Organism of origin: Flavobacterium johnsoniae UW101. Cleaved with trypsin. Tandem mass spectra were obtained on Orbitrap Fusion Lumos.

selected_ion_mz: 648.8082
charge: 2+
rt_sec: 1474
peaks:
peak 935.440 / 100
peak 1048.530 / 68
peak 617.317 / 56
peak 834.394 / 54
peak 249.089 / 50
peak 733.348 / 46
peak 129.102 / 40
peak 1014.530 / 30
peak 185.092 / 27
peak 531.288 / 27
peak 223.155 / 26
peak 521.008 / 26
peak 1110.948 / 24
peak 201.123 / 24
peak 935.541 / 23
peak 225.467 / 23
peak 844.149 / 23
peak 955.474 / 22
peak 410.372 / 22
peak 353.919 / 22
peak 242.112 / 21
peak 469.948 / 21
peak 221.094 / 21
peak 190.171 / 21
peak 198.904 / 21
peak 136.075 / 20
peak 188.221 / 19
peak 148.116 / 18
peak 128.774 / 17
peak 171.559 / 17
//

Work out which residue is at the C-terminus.
That is arginine (R).

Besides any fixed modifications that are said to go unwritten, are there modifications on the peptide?
Yes. The peptide carries the following: oxidation on M1.

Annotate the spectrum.
531.288 is y4 | 733.348 is y6 | 834.394 is y7 | 935.440 is y8 | 1048.530 is y9 | 249.089 is b2 | 185.092 is b2-CH4SO | 221.094 is a2

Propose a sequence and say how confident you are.
M(ox)TLTTSDEQVR (near certain, 99%)

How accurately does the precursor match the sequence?
That is an error of -0.7 ppm, since the calculated m/z is 648.8086.